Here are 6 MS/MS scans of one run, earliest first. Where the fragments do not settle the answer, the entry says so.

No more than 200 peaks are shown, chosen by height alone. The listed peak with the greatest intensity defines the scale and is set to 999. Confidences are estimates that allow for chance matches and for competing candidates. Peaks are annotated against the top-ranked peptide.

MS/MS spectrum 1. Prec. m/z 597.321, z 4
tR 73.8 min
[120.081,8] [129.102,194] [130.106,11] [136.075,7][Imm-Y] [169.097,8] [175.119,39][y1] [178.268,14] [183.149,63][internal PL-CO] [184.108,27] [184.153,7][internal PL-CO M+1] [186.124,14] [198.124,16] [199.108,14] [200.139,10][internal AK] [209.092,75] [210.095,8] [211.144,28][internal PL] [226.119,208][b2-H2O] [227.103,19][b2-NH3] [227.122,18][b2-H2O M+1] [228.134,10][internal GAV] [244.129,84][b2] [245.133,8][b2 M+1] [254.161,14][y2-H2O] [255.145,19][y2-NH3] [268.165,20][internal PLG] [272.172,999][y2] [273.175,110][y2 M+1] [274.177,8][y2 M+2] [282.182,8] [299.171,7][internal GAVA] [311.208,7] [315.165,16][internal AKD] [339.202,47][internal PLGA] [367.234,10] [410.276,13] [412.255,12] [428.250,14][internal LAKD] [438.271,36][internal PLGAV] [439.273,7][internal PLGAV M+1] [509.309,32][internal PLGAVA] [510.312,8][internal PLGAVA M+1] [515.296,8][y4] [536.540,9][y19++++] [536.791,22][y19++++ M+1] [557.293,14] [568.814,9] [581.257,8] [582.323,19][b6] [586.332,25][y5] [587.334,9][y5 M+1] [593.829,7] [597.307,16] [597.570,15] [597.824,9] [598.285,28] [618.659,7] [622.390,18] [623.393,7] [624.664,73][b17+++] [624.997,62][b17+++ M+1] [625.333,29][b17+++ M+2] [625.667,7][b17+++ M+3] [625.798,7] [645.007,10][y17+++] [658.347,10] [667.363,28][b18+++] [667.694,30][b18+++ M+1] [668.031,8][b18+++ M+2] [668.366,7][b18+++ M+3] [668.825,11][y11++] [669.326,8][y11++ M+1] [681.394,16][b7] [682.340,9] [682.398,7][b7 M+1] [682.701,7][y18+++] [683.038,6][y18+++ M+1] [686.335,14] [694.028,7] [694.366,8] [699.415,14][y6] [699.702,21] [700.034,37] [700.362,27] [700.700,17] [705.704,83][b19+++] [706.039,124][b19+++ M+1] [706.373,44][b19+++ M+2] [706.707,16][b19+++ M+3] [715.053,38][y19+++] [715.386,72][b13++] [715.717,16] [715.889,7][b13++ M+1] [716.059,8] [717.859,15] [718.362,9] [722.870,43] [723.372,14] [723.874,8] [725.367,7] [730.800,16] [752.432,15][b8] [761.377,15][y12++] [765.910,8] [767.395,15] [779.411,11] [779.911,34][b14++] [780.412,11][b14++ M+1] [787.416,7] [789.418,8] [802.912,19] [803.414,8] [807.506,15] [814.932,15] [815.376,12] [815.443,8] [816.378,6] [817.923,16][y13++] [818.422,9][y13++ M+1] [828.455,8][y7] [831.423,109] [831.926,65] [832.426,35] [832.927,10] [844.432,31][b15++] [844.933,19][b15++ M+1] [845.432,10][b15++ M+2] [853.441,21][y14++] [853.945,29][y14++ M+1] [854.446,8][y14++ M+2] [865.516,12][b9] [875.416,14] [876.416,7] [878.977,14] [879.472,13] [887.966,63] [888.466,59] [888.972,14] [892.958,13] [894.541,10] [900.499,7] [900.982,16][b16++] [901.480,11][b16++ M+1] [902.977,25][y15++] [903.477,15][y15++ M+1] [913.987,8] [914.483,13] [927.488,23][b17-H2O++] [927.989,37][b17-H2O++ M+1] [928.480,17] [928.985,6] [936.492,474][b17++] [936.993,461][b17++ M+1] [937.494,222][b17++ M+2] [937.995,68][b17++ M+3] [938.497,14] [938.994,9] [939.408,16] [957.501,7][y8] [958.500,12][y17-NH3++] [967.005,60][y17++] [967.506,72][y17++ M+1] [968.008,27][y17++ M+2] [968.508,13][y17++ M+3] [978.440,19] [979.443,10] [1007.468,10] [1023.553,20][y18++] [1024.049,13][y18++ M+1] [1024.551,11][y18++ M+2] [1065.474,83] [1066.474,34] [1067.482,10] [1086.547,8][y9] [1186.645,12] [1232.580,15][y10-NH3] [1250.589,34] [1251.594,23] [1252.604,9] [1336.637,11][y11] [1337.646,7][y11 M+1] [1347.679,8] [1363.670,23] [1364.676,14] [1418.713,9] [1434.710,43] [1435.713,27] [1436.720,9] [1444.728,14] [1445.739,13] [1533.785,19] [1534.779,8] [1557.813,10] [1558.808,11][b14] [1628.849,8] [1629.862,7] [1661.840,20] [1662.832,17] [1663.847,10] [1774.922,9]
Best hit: DKPLGAVALK[Carbamidomethyl]SYEEELAKDPR (high, 90%)
Modifications: carbamidomethylation on K10
Intensity explained: 69%
Protein match: Maltose/maltodextrin-binding periplasmic protein (malE, P0AEX9)
Precursor neutral mass: 2385.255 Da

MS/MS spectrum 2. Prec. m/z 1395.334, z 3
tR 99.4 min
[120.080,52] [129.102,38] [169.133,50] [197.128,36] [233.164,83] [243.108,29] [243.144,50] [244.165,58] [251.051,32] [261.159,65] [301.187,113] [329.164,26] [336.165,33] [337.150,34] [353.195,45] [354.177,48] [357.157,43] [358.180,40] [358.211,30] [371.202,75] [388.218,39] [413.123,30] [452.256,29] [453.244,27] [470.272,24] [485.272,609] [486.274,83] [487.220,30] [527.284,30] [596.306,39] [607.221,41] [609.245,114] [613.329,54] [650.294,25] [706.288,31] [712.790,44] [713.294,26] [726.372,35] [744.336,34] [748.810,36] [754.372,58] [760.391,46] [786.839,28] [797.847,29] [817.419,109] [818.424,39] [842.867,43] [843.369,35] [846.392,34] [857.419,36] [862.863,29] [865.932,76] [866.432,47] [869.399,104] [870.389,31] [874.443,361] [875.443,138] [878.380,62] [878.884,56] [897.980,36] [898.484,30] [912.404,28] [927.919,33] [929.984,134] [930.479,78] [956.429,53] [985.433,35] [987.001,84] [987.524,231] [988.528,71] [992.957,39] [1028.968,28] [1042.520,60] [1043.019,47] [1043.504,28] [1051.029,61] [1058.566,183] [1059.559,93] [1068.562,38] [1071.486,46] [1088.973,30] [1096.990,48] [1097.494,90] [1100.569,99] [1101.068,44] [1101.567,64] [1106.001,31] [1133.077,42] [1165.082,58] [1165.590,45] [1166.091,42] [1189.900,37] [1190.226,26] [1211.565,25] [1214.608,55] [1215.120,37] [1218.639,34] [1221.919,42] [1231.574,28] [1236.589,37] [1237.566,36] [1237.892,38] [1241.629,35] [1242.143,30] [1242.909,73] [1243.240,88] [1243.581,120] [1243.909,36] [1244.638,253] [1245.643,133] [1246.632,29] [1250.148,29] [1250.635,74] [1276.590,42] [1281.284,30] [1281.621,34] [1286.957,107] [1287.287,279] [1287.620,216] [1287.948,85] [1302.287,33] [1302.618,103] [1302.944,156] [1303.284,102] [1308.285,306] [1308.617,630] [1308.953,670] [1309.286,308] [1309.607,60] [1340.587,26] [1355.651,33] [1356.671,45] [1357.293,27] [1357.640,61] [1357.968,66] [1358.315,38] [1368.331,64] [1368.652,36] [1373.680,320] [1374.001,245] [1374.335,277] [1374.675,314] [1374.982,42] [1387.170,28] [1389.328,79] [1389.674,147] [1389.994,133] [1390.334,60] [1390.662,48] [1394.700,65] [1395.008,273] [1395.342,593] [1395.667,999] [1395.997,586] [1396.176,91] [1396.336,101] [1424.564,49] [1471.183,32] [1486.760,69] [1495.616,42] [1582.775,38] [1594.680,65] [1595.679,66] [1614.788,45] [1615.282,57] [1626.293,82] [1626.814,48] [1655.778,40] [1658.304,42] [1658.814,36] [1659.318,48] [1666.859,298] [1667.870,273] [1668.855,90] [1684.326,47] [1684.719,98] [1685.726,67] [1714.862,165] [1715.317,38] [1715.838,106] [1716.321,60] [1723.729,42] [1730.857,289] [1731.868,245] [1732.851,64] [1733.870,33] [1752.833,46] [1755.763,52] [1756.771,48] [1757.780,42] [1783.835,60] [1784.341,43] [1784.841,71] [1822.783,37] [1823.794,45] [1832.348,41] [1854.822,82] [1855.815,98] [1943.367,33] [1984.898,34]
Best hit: not identified
Precursor neutral mass: 4182.980 Da

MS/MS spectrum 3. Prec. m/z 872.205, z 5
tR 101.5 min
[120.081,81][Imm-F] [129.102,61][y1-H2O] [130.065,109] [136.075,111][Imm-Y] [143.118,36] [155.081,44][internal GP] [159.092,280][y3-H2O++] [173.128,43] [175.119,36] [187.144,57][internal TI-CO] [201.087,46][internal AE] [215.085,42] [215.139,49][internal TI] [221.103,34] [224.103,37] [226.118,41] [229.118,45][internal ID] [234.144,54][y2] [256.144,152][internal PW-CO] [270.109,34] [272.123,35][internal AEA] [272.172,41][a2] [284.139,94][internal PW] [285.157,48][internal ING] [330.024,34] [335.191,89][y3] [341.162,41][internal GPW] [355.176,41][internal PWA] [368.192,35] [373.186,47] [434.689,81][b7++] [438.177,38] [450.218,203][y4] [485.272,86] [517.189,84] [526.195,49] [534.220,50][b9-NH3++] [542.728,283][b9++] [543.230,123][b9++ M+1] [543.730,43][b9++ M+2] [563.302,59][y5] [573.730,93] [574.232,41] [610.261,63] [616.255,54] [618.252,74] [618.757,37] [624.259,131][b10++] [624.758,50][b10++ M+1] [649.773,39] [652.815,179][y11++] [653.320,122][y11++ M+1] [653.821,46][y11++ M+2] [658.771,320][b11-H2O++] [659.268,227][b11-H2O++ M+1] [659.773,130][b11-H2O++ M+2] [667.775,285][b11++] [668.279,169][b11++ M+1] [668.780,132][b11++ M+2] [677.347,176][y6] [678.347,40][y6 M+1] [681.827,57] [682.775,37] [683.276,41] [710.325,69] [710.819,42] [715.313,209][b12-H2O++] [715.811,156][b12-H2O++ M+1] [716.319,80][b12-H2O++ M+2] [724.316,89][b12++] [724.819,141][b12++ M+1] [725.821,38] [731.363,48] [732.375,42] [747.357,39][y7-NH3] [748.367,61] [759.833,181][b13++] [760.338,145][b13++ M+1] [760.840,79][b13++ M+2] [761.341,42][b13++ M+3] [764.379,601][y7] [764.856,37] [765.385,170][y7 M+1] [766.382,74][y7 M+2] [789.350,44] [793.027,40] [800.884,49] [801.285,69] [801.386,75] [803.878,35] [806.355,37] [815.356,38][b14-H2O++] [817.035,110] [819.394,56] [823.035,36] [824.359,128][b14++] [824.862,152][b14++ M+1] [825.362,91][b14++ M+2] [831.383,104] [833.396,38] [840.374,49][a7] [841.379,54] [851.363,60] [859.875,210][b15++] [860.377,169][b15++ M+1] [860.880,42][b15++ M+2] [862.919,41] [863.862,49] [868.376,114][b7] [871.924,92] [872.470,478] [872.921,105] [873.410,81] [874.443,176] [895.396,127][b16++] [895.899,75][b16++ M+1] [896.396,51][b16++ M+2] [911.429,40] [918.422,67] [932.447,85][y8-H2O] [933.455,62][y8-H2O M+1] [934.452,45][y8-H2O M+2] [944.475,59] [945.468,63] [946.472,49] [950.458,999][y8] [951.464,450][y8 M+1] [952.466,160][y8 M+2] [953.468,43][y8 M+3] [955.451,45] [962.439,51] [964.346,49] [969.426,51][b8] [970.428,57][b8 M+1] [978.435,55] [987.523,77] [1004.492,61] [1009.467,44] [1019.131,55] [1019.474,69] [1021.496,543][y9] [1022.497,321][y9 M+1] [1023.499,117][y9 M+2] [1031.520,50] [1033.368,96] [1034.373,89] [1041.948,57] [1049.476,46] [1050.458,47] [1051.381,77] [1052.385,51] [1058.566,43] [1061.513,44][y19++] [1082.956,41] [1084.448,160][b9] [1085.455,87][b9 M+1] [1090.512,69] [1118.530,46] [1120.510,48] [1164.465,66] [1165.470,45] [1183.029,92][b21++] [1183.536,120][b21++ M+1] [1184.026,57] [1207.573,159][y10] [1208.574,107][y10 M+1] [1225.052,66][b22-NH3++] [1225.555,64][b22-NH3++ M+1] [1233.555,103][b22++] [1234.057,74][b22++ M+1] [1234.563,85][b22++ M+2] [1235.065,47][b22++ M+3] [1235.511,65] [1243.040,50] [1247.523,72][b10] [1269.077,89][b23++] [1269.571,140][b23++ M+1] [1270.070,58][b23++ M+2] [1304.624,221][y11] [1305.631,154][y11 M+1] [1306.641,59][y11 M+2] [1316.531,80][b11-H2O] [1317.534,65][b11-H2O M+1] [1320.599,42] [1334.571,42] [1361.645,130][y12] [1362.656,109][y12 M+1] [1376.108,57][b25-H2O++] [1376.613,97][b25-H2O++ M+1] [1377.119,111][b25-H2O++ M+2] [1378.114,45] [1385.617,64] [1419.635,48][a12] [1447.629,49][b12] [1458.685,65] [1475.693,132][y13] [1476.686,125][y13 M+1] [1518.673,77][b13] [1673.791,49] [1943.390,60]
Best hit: NK[Carbamidomethyl]HMNADTDYSIAEAAFNKGETAMTINGPWAWSNIDTSK (very low, 30%); or [Carbamidomethyl]-NKHMNADTDYSIAEAAFNKGETAMTINGPWAWSNIDTSK (very low, 10%); or NKH[Carbamidomethyl]MNADTDYSIAEAAFNKGETAMTINGPWAWSNIDTSK (very low, 10%); or NKHM[Carbamidomethyl]NADTDYSIAEAAFNKGETAMTINGPWAWSNIDTSK (very low, 10%)
Positional isomers that this scan does not fully resolve.
Precursor neutral mass: 4355.989 Da

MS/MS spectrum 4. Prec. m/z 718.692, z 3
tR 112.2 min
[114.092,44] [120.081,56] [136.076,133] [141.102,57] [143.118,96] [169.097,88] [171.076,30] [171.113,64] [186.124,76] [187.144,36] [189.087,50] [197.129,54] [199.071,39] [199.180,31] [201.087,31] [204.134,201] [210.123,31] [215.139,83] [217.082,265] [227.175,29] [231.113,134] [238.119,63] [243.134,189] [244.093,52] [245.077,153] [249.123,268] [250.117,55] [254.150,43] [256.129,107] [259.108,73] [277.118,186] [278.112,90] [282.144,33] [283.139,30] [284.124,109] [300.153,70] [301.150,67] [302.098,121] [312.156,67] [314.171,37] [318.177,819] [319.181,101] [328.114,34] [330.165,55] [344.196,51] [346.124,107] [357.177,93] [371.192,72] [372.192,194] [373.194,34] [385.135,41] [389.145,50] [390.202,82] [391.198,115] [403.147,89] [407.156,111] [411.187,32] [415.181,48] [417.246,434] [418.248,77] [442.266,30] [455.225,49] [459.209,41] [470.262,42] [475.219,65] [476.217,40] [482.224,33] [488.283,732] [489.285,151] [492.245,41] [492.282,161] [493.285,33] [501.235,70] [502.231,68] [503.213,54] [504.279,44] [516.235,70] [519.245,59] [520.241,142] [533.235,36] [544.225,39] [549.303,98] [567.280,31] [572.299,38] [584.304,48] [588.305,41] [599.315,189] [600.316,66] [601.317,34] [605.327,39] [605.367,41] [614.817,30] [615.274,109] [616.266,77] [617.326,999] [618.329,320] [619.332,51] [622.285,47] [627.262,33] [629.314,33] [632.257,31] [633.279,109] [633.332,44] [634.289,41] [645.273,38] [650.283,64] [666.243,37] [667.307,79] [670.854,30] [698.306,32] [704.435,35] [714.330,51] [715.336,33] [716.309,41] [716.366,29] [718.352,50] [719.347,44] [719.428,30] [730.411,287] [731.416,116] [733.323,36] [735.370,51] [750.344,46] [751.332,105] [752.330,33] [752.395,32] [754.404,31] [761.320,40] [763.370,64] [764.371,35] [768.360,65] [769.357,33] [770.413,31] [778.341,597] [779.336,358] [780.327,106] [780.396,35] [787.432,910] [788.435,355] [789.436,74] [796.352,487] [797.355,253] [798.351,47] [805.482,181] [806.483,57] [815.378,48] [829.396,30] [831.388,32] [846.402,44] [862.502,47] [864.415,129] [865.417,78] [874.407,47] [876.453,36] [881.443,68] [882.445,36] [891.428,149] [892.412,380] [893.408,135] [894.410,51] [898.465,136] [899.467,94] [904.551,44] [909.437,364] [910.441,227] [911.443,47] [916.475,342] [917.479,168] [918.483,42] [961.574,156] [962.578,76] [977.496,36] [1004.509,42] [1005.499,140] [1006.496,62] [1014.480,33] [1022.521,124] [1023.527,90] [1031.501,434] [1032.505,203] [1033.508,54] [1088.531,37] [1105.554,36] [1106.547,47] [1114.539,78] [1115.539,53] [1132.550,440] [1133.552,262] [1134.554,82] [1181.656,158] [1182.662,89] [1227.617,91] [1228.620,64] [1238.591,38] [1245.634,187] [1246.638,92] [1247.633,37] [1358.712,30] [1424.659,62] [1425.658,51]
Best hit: unidentified
Precursor neutral mass: 2153.054 Da

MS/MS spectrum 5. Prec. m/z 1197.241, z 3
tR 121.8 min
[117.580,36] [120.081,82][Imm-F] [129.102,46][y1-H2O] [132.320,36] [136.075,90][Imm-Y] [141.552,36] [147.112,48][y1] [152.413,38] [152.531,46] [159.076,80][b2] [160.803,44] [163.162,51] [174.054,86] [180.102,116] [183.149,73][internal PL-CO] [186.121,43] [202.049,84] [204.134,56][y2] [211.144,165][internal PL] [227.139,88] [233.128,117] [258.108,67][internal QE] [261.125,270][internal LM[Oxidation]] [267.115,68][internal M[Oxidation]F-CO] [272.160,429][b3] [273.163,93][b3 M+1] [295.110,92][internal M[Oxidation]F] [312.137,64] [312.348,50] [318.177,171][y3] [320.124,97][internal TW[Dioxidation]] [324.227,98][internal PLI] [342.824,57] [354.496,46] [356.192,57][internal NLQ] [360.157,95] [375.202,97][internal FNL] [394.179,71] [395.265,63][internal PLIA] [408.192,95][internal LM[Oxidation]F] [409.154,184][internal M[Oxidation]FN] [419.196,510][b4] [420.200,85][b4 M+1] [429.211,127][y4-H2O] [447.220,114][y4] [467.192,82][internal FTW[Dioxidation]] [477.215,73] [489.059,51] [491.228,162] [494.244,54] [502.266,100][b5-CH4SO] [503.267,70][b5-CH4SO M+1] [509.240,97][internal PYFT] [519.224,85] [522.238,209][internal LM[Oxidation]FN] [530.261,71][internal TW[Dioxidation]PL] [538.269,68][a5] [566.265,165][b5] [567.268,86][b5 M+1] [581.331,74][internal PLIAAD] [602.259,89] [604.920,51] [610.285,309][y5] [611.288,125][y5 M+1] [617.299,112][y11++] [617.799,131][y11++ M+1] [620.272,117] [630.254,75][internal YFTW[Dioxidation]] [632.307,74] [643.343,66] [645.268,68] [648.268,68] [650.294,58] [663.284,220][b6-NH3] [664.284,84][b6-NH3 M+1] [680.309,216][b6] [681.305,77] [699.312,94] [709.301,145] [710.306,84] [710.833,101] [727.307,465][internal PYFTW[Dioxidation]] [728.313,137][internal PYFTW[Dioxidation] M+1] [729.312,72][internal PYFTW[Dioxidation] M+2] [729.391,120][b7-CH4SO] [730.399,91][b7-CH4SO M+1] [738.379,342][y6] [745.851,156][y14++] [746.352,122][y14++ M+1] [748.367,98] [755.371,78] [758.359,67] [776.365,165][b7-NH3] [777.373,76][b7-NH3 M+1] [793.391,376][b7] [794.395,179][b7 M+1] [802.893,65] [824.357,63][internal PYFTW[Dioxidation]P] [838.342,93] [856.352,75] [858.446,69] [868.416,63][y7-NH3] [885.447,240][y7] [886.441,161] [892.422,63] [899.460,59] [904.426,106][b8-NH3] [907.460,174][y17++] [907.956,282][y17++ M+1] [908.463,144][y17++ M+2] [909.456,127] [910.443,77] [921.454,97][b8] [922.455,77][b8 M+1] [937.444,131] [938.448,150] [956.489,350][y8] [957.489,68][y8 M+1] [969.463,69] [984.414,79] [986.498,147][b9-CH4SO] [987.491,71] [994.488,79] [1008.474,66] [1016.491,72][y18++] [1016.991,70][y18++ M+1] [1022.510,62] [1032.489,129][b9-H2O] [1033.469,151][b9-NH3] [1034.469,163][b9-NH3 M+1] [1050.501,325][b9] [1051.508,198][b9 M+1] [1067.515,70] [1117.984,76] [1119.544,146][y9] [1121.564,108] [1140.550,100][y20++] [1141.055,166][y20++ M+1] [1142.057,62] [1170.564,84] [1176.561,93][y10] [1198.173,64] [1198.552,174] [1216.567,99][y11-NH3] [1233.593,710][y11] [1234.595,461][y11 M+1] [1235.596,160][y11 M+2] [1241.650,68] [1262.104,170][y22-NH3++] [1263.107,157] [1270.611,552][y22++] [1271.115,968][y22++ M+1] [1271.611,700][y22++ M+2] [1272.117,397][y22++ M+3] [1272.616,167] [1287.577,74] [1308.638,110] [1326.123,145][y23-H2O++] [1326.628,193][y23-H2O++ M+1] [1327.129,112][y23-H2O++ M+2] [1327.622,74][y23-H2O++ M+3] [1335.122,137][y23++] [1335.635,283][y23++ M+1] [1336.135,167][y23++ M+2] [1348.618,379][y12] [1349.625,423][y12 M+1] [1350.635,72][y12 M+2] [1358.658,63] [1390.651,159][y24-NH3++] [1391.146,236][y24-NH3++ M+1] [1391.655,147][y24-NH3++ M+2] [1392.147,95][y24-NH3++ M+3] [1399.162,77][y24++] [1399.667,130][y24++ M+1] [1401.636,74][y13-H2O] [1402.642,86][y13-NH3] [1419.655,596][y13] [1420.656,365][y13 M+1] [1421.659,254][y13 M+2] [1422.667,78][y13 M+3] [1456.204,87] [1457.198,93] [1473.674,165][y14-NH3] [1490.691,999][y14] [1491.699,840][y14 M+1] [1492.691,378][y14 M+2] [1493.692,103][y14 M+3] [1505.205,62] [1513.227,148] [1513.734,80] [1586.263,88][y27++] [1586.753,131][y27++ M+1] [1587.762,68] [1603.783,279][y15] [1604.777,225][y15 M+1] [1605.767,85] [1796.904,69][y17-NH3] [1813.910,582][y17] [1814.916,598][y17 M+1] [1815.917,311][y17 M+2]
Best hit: SALM[Oxidation]FNLQEPYFTW[Dioxidation]PLIAADGGYAFKYENGK (high, 85%)
Modifications: oxidation on M4 and dioxidation on W14
Intensity explained: 79%
Protein match: Maltose/maltodextrin-binding periplasmic protein (malE, P0AEX9)
Precursor neutral mass: 3588.701 Da

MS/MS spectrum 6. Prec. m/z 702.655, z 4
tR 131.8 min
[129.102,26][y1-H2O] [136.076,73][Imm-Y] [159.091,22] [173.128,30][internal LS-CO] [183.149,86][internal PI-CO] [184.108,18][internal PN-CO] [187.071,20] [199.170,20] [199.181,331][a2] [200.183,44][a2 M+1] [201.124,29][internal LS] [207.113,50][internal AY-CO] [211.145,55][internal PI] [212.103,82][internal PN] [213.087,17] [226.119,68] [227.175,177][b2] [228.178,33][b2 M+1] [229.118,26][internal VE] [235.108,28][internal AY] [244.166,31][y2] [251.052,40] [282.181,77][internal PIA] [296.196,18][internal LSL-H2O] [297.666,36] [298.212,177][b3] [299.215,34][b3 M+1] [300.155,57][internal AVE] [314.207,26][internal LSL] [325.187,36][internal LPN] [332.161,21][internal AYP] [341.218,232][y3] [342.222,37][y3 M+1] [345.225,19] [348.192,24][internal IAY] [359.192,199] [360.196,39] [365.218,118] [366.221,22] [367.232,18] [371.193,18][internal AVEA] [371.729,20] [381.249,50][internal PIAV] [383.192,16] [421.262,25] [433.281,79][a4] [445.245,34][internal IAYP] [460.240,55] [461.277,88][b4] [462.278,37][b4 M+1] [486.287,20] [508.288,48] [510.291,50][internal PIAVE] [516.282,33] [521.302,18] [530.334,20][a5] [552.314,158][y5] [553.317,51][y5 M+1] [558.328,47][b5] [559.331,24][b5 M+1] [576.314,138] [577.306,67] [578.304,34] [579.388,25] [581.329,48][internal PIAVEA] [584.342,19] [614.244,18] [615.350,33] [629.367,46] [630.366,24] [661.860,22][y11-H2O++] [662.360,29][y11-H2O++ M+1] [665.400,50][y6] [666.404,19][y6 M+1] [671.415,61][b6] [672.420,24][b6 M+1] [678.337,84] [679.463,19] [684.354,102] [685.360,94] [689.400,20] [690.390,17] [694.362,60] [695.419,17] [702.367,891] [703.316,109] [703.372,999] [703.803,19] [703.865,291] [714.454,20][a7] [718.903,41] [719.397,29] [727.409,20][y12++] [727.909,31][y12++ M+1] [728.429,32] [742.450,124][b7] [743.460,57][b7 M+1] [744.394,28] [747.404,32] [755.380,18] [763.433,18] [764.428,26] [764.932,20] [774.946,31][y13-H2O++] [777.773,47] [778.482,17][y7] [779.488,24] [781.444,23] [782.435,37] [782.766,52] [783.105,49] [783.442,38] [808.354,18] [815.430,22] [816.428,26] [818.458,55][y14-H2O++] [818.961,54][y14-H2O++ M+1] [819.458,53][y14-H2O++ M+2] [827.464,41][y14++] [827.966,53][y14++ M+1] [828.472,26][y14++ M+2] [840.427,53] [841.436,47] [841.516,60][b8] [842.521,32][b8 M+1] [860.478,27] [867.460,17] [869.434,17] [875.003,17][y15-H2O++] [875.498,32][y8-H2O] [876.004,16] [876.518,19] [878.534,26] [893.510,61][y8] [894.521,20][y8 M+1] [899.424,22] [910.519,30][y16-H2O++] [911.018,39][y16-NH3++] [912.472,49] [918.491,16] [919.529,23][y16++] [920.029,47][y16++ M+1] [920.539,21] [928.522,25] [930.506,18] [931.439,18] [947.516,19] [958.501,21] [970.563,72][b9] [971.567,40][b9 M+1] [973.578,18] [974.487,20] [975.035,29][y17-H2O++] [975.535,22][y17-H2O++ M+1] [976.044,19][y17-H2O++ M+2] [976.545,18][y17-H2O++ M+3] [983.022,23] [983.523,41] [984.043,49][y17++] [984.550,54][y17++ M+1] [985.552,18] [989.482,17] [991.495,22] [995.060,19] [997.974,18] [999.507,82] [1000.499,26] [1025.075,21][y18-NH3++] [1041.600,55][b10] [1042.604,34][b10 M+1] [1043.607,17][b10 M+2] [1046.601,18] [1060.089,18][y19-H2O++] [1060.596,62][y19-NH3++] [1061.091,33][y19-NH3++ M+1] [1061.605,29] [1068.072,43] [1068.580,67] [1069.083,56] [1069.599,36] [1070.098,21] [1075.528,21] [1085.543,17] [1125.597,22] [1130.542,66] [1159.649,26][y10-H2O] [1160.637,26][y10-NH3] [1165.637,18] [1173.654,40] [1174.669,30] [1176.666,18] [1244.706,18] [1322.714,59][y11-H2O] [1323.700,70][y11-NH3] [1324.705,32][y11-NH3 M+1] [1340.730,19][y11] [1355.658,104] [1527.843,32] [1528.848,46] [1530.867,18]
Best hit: LIAYPIAVEALSLIYNK[Acetyl]DLLPNPPK (high, 90%)
Modifications: acetylation on K17
Intensity explained: 43%
Protein match: Maltose/maltodextrin-binding periplasmic protein (malE, P0AEX9)
Precursor neutral mass: 2806.591 Da

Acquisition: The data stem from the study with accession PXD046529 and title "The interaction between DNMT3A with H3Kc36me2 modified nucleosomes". Organism: Homo sapiens. Conditions of this sample: material: recombinant DNMT3A1 (1-427) in complex with H3Kc36me2 nucleosomes; treatment: EDC/sulfo-NHS cross-linking; extract: gel bands above DNMT3A1 1-427, tryptic digest. Digested with trypsin. The data come from Orbitrap Fusion Lumos.